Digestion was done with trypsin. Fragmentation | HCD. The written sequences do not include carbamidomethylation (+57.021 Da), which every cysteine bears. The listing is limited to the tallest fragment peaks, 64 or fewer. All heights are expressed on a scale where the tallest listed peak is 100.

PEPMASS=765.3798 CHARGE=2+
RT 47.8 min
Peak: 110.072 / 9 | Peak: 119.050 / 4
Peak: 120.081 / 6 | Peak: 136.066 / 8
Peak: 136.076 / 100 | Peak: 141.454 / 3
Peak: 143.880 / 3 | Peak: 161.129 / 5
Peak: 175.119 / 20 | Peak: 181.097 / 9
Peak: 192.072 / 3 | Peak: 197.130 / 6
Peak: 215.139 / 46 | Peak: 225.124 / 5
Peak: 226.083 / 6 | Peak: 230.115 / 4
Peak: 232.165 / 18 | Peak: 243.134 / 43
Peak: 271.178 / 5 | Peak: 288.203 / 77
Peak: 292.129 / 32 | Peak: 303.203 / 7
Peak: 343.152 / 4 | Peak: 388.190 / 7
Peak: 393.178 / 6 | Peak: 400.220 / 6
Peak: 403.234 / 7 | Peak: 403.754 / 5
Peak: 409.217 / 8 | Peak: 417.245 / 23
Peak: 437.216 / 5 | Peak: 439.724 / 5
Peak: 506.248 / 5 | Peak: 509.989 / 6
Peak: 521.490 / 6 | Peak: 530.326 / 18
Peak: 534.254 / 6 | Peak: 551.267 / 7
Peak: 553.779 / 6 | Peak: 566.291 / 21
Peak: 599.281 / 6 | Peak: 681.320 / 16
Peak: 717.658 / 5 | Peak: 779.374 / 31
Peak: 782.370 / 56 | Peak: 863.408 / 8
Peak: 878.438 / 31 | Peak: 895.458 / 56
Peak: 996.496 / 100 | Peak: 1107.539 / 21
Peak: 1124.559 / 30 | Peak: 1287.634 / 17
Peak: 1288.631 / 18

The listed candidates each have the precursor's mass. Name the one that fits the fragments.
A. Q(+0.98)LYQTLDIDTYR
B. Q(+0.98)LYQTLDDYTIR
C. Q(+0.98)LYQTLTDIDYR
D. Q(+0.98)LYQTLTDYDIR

D; Q(+0.98)LYQTLTDYDIR. b and y ions matched to peaks: 9 for A, 10 for B, 10 for C and 12 for D.

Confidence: 99%
Peak identities: 996.496 = y8+; 136.076 = immonium Y; 288.203 = y2+; 782.370 = y6+; 895.458 = y7+; 215.139 = a2+; 243.134 = b2+; 292.129 = int YQ; 878.438 = y7-NH3+; 1124.559 = y9+; 566.291 = y4+; 1107.539 = y9-NH3+; 175.119 = y1+; 1288.631 = y10+ M+1; 1287.634 = y10+; 681.320 = y5+; 403.234 = y3+; 388.190 = b3-H2O+; 553.779 = y9-H2O++; 393.178 = int YQT; 534.254 = b4+; 225.124 = b2-H2O+; 439.724 = y7-NH3++; 271.178 = y2-NH3+; 230.115 = int QT